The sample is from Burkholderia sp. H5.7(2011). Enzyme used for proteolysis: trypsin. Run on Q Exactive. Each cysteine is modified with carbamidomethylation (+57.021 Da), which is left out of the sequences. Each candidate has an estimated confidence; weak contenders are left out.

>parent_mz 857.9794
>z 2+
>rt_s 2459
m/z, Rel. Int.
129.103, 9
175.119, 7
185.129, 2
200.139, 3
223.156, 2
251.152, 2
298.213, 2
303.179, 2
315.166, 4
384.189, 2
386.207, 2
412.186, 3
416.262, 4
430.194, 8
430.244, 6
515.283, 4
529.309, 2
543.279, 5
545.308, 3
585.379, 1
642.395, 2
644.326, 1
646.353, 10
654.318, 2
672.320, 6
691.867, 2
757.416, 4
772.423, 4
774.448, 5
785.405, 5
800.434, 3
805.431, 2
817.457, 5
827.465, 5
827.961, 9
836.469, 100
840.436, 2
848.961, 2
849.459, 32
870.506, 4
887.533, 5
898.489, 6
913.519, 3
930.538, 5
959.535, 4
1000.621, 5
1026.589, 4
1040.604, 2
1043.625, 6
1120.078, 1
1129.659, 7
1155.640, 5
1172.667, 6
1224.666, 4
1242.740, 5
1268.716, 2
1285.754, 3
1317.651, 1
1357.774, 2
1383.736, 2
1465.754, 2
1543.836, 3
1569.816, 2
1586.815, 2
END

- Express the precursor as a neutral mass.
  That works out to 1713.944 Da: (m/z − 1.00728) × 2.

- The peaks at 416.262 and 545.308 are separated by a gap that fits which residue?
  The gap comes to 129.046. The residue that fits is glutamate (E), residue mass 129.043.

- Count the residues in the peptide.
  Length: 14 residues.

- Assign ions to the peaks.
  y1 at 175.12, y2 at 303.18, y3 at 416.26, y4 at 545.31, y5 at 646.35, y6 at 817.46, y7 at 930.54, y8 at 1043.63, y9 at 1172.67, y10 at 1285.75, b3 at 315.17, b4 at 430.19, b5 at 543.28, b6 at 672.32, b7 at 785.41, b8 at 898.49, y6-NH3 at 800.43, y7-NH3 at 913.52, y8-NH3 at 1026.59, y9-NH3 at 1155.64, y10-NH3 at 1268.72, y11-NH3 at 1383.74, y13-NH3 at 1569.82, b4-H2O at 412.19, b6-H2O at 654.32, a5 at 515.28, a6 at 644.33, precursor-H2O^2+ at 848.96, precursor-NH3^2+ at 849.46

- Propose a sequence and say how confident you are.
  KGEDIELLK(carb)TELQR, 0.90

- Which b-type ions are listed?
  b3, b4, b5, b6, b7 and b8.

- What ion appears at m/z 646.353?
  Assignment for m/z 646.353: y5, i.e. the last 5 residues (TELQR), charge 1+.